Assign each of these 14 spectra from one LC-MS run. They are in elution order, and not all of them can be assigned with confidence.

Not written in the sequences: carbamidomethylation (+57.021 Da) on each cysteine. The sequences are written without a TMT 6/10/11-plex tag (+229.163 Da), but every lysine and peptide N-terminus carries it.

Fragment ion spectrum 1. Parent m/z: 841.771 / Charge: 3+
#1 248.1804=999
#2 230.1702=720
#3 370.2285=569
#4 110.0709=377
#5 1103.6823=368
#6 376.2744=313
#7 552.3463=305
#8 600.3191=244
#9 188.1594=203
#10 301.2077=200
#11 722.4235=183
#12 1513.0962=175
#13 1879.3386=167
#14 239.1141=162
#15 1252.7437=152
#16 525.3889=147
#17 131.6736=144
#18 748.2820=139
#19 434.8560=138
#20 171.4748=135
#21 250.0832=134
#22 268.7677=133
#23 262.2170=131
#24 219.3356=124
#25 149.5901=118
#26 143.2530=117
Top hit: no peptide assigned

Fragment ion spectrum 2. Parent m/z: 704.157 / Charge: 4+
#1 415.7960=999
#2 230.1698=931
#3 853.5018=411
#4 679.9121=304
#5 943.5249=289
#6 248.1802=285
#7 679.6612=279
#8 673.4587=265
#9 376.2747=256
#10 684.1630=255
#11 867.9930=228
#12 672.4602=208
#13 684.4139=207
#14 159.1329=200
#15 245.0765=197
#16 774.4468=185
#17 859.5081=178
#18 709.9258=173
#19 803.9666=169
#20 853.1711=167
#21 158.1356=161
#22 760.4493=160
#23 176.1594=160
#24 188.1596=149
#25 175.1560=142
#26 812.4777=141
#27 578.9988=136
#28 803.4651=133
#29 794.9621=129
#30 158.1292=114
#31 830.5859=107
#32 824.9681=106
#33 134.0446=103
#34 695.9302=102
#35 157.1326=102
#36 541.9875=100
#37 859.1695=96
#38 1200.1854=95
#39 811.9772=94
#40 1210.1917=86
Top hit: not identified

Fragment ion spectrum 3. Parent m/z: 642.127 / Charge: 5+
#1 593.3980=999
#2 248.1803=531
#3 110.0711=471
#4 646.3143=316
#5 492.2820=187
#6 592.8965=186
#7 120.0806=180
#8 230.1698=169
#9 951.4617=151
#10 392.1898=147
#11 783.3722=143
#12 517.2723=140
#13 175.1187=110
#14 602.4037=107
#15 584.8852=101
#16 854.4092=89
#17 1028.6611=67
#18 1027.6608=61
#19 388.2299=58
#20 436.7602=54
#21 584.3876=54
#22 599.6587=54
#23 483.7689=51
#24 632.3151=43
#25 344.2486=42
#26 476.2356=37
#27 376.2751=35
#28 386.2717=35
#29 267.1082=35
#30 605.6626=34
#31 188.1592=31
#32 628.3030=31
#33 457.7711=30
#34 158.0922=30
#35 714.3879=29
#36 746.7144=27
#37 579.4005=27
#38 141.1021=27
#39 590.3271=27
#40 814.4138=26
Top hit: unassigned

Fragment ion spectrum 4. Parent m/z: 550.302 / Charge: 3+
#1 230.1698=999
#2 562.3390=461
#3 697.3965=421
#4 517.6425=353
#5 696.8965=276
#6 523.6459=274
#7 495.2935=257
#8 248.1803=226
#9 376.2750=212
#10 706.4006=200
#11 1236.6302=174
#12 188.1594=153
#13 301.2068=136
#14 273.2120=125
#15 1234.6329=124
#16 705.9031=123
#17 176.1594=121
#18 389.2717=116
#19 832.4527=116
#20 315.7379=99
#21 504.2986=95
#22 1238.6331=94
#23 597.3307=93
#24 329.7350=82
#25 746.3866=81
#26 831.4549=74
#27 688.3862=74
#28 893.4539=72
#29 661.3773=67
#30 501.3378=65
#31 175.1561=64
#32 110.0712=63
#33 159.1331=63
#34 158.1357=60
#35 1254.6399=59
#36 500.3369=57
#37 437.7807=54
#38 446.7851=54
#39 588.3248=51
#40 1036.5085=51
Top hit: AKFS(+79.97)DGEK [good]
Fragment matches:
230.1698 → cleaved tag
562.3390 → y3
517.6425 → prec-H3PO4+++
495.2935 → b5-H3PO4++
376.2750 → y1
301.2068 → b1
273.2120 → a1
329.7350 → b2++
746.3866 → y5-H3PO4
893.4539 → y6-H3PO4
437.7807 → b4-H3PO4++
588.3248 → b7-H3PO4++

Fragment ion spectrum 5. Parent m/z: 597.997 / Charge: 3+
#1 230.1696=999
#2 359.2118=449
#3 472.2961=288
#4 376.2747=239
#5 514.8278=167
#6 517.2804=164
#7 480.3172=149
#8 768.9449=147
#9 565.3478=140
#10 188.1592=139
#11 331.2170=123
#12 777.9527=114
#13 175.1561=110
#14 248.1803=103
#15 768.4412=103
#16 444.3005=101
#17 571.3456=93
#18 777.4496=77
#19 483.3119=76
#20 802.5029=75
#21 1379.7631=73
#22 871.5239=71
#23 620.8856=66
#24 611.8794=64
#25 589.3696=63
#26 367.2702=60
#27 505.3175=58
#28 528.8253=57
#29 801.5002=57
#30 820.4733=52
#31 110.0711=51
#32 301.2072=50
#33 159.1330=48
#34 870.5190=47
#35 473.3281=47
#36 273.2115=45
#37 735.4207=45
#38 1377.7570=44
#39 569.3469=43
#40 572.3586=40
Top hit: ATDKS(+79.97)FVEK [tentative]; or EIPATSRSSEEK [speculative]
More than one sequence is compatible with the scan.
Fragment matches for the first candidate:
230.1696 → cleaved tag
376.2747 → y1
517.2804 → b3
565.3478 → prec-H3PO4+++
589.3696 → y6-H3PO4++
505.3175 → y2
820.4733 → y5-H3PO4
301.2072 → b1
273.2115 → a1

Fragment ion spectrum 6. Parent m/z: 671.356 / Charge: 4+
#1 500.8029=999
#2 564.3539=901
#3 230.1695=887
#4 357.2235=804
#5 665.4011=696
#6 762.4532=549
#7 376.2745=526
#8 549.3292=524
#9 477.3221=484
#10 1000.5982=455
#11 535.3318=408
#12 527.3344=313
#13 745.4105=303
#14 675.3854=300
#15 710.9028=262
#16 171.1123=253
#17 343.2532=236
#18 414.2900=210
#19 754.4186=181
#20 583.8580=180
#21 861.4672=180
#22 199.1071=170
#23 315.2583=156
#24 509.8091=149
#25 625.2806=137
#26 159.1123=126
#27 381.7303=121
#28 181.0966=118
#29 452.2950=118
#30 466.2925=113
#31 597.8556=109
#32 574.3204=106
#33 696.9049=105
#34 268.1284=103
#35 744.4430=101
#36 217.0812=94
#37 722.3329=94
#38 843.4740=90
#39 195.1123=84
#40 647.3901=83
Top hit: IACKS(+79.97)PPPESVDTPTSTK [firm]
Fragment matches:
500.8029 → b5-H3PO4++
564.3539 → y3
230.1695 → cleaved tag
665.4011 → y4
762.4532 → y5
376.2745 → y1
549.3292 → b6-H3PO4++
477.3221 → y2
1000.5982 → b5-H3PO4
710.9028 → b9-H3PO4++
171.1123 → TP-CO internal
343.2532 → b1
414.2900 → b2
754.4186 → b10-H3PO4++
861.4672 → b12-H3PO4++
199.1071 → TP internal
315.2583 → a1
625.2806 → PPESVD internal
381.7303 → y5++
181.0966 → TP-H2O internal
466.2925 → b4++
597.8556 → b7-H3PO4++
574.3204 → b3
744.4430 → y5-H2O
217.0812 → ES internal
195.1123 → PP internal
647.3901 → y4-H2O

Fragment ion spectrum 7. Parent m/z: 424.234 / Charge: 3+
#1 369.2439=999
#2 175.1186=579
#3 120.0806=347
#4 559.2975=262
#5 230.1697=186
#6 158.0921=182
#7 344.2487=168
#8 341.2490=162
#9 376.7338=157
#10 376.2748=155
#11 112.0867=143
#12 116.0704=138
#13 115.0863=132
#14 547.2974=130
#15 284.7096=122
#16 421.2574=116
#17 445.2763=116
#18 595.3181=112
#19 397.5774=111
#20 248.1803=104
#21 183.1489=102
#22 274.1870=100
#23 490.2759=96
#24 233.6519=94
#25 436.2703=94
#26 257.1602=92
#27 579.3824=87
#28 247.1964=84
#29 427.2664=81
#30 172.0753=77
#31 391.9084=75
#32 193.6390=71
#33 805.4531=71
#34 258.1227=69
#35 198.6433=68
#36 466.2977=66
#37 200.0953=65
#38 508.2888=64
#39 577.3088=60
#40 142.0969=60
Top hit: RPLS(+79.97)SFVR [tentative]; or RPLSS(+79.97)FVR [speculative]
Localization is not certain.
Fragment matches for the first candidate:
175.1186 → y1
120.0806 → immonium F
230.1697 → cleaved tag
158.0921 → y1-NH3
376.7338 → b5-H3PO4++
112.0867 → immonium R-NH3
421.2574 → y3
274.1870 → y2
490.2759 → y4-H2O
233.6519 → b2-NH3++
257.1602 → y2-NH3
579.3824 → b3-NH3
193.6390 → b1++
466.2977 → b2-NH3
508.2888 → y4
577.3088 → y5-H3PO4

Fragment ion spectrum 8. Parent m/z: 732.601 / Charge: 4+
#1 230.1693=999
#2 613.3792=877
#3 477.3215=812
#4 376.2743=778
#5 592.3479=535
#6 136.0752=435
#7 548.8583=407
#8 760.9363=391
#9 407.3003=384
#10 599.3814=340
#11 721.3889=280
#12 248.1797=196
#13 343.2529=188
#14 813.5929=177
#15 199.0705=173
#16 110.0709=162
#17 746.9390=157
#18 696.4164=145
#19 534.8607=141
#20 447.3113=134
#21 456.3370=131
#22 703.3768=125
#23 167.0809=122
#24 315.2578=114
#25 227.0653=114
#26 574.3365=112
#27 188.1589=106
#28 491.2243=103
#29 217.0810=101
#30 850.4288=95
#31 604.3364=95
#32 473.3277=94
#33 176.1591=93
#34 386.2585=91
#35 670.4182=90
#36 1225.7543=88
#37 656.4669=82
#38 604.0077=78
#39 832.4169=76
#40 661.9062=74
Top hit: LLKPGEEPS(+79.97)EYT(+79.97)DEEDTK [fair]; or LLKPGEEPS(+79.97)EY(+79.97)TDEEDTK [speculative]
Localization is not certain.
Fragment matches for the first candidate:
230.1693 → cleaved tag
613.3792 → b7++
477.3215 → y2
376.2743 → y1
592.3479 → y3
136.0752 → immonium Y
548.8583 → b6++
760.9363 → b10-H3PO4++
407.3003 → b3++
721.3889 → y4
343.2529 → b1
813.5929 → b3
199.0705 → DT-H2O internal
696.4164 → b9-H3PO4++
447.3113 → b4-NH3++
456.3370 → b2
703.3768 → y4-H2O
315.2578 → a1
574.3365 → y3-H2O
217.0810 → DT internal
850.4288 → y5
1225.7543 → b7
832.4169 → y5-H2O
661.9062 → b8++

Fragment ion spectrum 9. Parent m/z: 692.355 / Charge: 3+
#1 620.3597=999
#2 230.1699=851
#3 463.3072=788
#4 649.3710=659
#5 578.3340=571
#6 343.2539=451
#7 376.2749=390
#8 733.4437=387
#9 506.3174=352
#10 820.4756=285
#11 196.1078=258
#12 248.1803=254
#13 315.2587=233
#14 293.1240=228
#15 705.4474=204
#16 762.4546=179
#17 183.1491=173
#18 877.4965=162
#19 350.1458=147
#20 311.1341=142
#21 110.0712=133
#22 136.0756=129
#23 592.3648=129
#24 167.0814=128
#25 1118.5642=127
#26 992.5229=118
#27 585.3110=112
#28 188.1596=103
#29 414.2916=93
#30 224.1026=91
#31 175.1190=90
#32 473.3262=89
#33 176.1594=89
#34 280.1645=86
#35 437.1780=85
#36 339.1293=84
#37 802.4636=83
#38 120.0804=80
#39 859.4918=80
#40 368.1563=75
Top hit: none found

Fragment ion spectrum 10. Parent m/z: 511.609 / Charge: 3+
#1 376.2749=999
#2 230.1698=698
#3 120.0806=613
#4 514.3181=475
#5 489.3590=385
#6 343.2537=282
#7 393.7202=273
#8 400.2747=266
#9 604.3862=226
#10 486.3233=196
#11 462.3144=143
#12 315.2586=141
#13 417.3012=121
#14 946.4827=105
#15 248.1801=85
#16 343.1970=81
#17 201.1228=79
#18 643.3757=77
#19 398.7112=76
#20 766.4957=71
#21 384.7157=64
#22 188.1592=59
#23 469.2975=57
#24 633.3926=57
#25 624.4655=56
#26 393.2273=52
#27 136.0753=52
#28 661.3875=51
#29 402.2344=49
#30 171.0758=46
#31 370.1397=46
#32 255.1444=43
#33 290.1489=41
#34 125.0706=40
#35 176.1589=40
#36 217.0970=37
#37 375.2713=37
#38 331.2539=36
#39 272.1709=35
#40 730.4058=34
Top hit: IGNFS(+79.97)TDIK [fair]; or IGNFST(+79.97)DIK [speculative]
Localization is not certain.
Fragment matches for the first candidate:
376.2749 → y1
230.1698 → cleaved tag
120.0806 → immonium F
514.3181 → b3
489.3590 → y2
343.2537 → b1
400.2747 → b2
604.3862 → y3
486.3233 → a3
315.2586 → a1
946.4827 → b7-H3PO4
643.3757 → b4-H2O
633.3926 → a4
661.3875 → b4
730.4058 → b5-H3PO4

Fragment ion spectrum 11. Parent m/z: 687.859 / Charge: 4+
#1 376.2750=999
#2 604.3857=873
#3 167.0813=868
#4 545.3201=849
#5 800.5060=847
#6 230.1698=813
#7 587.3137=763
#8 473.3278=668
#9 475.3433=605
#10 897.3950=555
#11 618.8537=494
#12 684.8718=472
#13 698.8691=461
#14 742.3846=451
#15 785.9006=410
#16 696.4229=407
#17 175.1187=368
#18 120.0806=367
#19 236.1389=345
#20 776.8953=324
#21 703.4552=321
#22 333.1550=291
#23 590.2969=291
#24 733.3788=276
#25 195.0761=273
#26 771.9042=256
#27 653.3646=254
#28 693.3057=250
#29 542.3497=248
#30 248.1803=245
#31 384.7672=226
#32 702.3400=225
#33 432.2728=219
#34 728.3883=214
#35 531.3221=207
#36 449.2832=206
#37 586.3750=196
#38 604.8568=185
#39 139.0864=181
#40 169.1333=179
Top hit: unassigned

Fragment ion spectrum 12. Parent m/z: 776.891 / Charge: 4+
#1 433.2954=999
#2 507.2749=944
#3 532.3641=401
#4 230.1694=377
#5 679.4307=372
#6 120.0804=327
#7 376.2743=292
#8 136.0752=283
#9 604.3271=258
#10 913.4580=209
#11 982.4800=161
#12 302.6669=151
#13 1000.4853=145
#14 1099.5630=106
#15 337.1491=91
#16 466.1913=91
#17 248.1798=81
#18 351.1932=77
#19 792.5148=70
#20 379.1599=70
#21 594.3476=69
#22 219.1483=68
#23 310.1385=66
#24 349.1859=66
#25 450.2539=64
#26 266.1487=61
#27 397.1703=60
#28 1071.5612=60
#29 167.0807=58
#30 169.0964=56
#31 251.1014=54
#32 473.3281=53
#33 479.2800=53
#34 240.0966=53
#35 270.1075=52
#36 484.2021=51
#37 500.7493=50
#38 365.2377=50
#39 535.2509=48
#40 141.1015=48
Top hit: YGGPPPDSVYS(+79.97)GQQPSVGTEIFVGK [speculative]; or YGGPPPDSVYSGQQPS(+79.97)VGTEIFVGK [speculative]; or YGGPPPDSVYSGQQPSVGT(+79.97)EIFVGK [speculative]; or YGGPPPDSVY(+79.97)SGQQPSVGTEIFVGK [speculative]
Localization is not certain.
Fragment matches for the first candidate:
433.2954 → y2
507.2749 → b3
532.3641 → y3
230.1694 → cleaved tag
679.4307 → y4
120.0804 → immonium F
376.2743 → y1
136.0752 → immonium Y
604.3271 → b4
913.4580 → b7
982.4800 → b8-H2O
1000.4853 → b8
1099.5630 → b9
792.5148 → y5
310.1385 → PPD internal
349.1859 → GPPP internal
450.2539 → b2
397.1703 → PPDS internal
1071.5612 → a9
479.2800 → a3
365.2377 → a1

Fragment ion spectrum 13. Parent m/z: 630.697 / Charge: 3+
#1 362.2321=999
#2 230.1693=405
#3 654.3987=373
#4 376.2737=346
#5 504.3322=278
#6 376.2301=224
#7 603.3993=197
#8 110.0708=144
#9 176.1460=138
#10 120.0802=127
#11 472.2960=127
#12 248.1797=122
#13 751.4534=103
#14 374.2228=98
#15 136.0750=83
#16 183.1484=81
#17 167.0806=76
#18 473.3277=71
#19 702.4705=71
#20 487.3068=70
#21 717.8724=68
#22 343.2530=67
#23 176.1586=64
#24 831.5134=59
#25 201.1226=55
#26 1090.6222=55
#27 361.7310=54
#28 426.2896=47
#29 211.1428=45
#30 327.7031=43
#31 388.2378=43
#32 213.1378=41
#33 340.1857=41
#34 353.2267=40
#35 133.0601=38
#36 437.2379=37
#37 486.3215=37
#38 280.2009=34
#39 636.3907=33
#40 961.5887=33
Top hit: IELS(+79.97)PPIEVVQK [firm]
Fragment matches:
230.1693 → cleaved tag
654.3987 → b4-H3PO4
376.2737 → y1
504.3322 → y2
603.3993 → y3
472.2960 → b2
751.4534 → b5-H3PO4
702.4705 → y4
487.3068 → y2-NH3
343.2530 → b1
831.5134 → y5
1090.6222 → b8-H3PO4
340.1857 → PIE internal
437.2379 → PPIE internal
486.3215 → y2-H2O
961.5887 → b7-H3PO4

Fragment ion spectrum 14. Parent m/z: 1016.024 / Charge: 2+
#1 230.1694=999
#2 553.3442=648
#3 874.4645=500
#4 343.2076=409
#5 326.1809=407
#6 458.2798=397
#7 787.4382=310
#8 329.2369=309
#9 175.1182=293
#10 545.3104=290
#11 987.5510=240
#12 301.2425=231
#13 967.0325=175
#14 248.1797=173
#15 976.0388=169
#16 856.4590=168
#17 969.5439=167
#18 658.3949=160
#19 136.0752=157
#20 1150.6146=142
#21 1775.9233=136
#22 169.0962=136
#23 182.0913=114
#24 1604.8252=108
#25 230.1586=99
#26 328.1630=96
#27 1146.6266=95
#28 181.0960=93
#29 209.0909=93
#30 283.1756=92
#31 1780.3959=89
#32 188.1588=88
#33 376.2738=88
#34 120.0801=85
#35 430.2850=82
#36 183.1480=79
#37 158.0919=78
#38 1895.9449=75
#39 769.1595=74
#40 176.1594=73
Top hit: VESLESLYFT(+79.97)PIPAR [firm]
Fragment matches:
230.1694 → cleaved tag
553.3442 → y5
874.4645 → b6
343.2076 → y3
326.1809 → y3-NH3
458.2798 → b2
787.4382 → b5
329.2369 → b1
175.1182 → y1
545.3104 → b3
987.5510 → b7
301.2425 → a1
967.0325 → prec-H3PO4++
856.4590 → b6-H2O
969.5439 → b7-H2O
658.3949 → b4
136.0752 → immonium Y
1150.6146 → b8
169.0962 → PA internal
1604.8252 → y14-H3PO4
1146.6266 → y10-H3PO4
120.0801 → immonium F
430.2850 → a2
158.0919 → y1-NH3

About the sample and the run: Source organism: Homo sapiens. The sample: strain: KKU-213; material: biliary tract cancer cells; extract: IMAC phosphopeptide enrichment. Protein cleavage by trypsin. The experiment used Q Exactive as its mass spectrometer.